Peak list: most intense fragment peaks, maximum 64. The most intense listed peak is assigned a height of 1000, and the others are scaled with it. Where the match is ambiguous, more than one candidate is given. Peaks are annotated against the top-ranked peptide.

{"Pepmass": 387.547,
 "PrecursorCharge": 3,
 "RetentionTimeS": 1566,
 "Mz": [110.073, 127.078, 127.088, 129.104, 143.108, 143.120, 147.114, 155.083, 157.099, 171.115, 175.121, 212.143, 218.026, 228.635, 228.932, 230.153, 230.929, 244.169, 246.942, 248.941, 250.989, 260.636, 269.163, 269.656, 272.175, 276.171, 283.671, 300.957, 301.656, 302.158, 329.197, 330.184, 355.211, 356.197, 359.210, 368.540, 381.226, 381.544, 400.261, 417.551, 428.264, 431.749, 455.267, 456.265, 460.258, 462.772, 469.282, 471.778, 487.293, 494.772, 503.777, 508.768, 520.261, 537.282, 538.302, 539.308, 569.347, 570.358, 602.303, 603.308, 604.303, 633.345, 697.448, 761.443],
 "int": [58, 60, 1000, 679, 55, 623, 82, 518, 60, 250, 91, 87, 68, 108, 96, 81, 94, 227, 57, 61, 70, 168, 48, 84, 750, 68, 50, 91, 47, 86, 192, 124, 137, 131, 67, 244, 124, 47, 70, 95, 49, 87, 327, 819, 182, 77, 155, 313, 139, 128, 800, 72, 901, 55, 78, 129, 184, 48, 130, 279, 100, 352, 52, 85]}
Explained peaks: y1 +R 175.121; y2 +T 276.171; y4 +PM[+15.9949] 520.261; y4²⁺ 260.636; y5 +L 633.345; y6 +K 761.443; y6²⁺ 381.226; y7²⁺ +T 431.749; y8²⁺ +G 460.258; y9²⁺ +S 503.777; y10³⁺ +P 368.540; b2 +GP 155.083; y3-CH4SO 359.210; y4-CH4SO 456.265; y4-CH4SO²⁺ 228.635; y5-CH4SO 569.347; y6-CH4SO 697.448; y8-CH4SO²⁺ 428.264; y9-CH4SO²⁺ 471.778; y9-H2O²⁺ 494.772; a2 127.088; parent-H2O³⁺ 381.544; internal-GTKL 400.261
Candidate peptides:
1. GPSGTKLPM[+15.9949]TR (0.99)
Theoretical neutral mass: 1159.6019 Da
Cleavages seen: 9 of 10
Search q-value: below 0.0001
Precursor neutral mass: 1159.619 Da

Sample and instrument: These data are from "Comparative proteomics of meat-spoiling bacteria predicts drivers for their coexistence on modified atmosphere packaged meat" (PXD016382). The sample: material: bacterial cells; medium: meat simulation medium; time: exponential growth phase. The proteins had been digested by trypsin. Run on Q Exactive HF-X, fragmented with HCD.